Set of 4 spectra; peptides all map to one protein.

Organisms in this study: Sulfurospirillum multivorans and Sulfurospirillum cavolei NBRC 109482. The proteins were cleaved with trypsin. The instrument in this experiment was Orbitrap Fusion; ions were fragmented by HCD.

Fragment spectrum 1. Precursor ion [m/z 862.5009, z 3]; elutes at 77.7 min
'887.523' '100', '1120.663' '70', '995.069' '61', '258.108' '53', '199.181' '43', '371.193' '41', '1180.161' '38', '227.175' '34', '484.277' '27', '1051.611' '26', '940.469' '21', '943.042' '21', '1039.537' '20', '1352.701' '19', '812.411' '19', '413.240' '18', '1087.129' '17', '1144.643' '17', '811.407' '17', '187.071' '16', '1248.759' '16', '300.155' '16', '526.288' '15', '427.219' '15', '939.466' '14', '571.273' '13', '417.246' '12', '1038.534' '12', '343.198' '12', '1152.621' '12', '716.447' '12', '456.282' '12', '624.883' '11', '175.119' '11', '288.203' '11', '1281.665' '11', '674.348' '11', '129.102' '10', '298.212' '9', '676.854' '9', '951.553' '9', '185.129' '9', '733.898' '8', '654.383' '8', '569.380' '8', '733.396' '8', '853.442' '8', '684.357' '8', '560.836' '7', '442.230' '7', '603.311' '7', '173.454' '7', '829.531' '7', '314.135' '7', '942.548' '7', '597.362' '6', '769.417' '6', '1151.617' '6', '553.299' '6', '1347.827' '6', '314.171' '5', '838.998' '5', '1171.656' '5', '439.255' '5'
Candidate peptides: {"ILADALSQPSELVKPGHIFPLIAR": "confident"}
Peak assignments:
887.523: y16(2+)
1120.663: y10
995.069: y18(2+)
199.181: a2
1180.161: y22(2+)
227.175: b2
484.277: b5
1051.611: y19(2+)
943.042: y17-NH3(2+)
413.240: b4
1087.129: y20(2+)
1144.643: y21(2+)
1248.759: y11
300.155: int(LAD)
526.288: int(PSELV)
427.219: int(PSEL)
716.447: y6
456.282: a5
624.883: y11(2+)
175.119: y1
298.212: b3
951.553: y17(2+)
185.129: int(LA)
654.383: int(PSELVK)
569.380: y5
560.836: y10(2+)
829.531: y7
314.135: int(PSE)
942.548: y17-H2O(2+)
597.362: b6
1347.827: y12
838.998: y15(2+)
1171.656: y22-NH3(2+)
Looks chimeric with: DAAIAELVQHAADELR [z=2] - b2 187.071, b3 258.108, y2 288.203, b4 371.193, y3 417.246, b5 442.230, b6 571.273, y5 603.311, y6 674.348, b7 684.357, y7 811.407, y8 939.466, y9 1038.534, y10 1151.617

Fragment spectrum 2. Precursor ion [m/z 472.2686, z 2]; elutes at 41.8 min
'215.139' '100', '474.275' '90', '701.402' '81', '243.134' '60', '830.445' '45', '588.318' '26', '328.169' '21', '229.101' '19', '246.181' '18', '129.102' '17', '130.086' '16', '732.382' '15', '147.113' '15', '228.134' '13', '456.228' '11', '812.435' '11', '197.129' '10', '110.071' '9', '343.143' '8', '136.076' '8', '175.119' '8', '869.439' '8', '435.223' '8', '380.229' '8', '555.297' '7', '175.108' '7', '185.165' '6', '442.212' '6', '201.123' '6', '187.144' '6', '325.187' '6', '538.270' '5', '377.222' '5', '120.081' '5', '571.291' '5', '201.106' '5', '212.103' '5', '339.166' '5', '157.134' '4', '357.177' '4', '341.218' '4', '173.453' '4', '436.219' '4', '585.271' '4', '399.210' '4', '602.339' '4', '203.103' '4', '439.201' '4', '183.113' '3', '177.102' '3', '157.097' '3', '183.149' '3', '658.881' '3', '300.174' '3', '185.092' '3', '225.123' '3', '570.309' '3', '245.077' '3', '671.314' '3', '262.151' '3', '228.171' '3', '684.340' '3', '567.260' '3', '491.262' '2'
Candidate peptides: {"LELNPMVK": "confident"}
Peak assignments:
215.139: a2
474.275: y4
701.402: y6
243.134: b2
830.445: y7
588.318: y5
328.169: int(PMV)
229.101: int(PM)
246.181: y2
129.102: y1-H2O
130.086: y1-NH3
147.113: y1
228.134: int(LN)
456.228: int(LNPM)
812.435: y7-H2O
343.143: int(NPM)
442.212: int(NPMV)
325.187: int(LNP)
377.222: y3
571.291: y5-NH3
201.106: int(PM-CO)
212.103: int(NP)
339.166: int(ELN-H2O)
357.177: int(ELN)
225.123: b2-H2O
228.171: y2-H2O

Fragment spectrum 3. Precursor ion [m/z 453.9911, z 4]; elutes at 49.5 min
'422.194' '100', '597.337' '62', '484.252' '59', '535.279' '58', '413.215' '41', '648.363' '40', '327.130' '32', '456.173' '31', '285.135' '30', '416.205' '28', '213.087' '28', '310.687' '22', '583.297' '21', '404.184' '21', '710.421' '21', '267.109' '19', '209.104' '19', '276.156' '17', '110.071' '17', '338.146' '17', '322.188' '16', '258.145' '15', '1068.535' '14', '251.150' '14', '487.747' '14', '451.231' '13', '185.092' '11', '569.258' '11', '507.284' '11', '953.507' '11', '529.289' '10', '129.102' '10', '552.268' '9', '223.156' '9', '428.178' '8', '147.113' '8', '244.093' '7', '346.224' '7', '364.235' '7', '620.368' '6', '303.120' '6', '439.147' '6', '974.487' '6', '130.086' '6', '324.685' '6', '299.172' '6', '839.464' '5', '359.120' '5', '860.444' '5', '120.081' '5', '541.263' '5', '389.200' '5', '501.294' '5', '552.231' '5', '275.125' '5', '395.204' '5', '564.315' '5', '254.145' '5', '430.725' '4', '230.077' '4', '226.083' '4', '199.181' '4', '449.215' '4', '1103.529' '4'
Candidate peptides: {"FHHILPDNELLAHEK": "confident"}
Peak assignments:
422.194: b3
597.337: y5
484.252: y4
535.279: b4
413.215: y3
648.363: b5
327.130: int(PDN)
456.173: int(PDNE)
285.135: b2
213.087: int(PD)
583.297: y10(2+)
404.184: b3-H2O
710.421: y6
267.109: int(HE)
209.104: int(AH)
276.156: y2
110.071: immonium H
338.146: int(AHE)
322.188: int(LAH)
258.145: y2-H2O
1068.535: y9
251.150: int(HI)
487.747: b8(2+)
451.231: int(LAHE)
185.092: int(PD-CO)
569.258: int(PDNEL)
507.284: a4
953.507: y8
129.102: y1-H2O
552.268: b9(2+)
223.156: int(HI-CO)
147.113: y1
244.093: int(NE)
364.235: int(HIL)
620.368: a5
974.487: b8
130.086: y1-NH3
324.685: b5(2+)
299.172: y5(2+)
839.464: y7
359.120: int(DNE)
860.444: b7
120.081: immonium F
389.200: y10(3+)
501.294: int(HHIL)
275.125: int(HH)
395.204: y3-H2O
430.725: b7(2+)
230.077: int(DN)
226.083: int(NE-H2O)
1103.529: b9

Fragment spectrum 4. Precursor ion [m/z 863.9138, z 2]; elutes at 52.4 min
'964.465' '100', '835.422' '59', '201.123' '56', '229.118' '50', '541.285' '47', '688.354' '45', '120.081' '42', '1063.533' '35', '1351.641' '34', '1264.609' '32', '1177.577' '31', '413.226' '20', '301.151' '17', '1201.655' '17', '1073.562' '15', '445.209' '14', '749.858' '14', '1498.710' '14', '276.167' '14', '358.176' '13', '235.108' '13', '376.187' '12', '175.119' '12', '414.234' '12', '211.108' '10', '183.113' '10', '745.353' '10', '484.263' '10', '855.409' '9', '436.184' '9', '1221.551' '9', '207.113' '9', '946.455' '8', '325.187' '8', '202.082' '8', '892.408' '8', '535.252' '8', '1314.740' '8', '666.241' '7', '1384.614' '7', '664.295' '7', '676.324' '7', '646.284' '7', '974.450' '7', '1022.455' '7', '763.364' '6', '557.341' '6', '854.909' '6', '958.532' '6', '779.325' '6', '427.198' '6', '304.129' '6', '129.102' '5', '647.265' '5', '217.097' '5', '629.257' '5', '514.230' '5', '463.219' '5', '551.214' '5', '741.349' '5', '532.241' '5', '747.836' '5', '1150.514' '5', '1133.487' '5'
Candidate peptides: {"EVFSSNVEFFGAHTR": "confident"}
Peak assignments:
964.465: y8
835.422: y7
201.123: a2
229.118: b2
541.285: y5
688.354: y6
120.081: immonium F
1063.533: y9
1351.641: y12
1264.609: y11
1177.577: y10
413.226: y3
301.151: int(SNV)
445.209: b4-H2O
749.858: y13(2+)
1498.710: y13
276.167: y2
358.176: b3-H2O
235.108: int(FS)
376.187: b3
175.119: y1
211.108: b2-H2O
745.353: b7-H2O
484.263: y4
855.409: p-NH3(2+)
436.184: int(FSSN)
207.113: int(FS-CO)
946.455: y8-H2O
202.082: int(SN)
892.408: b8
664.295: b6
676.324: y12(2+)
646.284: b6-H2O
1022.455: b9-NH3
763.364: b7
854.909: p-H2O(2+)
647.265: b6-NH3
217.097: int(FS-H2O)
463.219: b4
741.349: y13-NH3(2+)
532.241: b5-H2O

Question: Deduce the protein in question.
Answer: 3,4-dihydroxy-2-butanone 4-phosphate synthase (ribB2, A0AA86AL10, Sulfurospirillum multivorans).

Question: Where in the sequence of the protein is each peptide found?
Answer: LELNPMVK (68-75), ILADALSQPSELVKPGHIFPLIAR (109-132), EVFSSNVEFFGAHTR (207-221), FHHILPDNELLAHEK (249-263).

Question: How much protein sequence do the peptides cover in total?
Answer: In residues: 62 of 340, or 18%.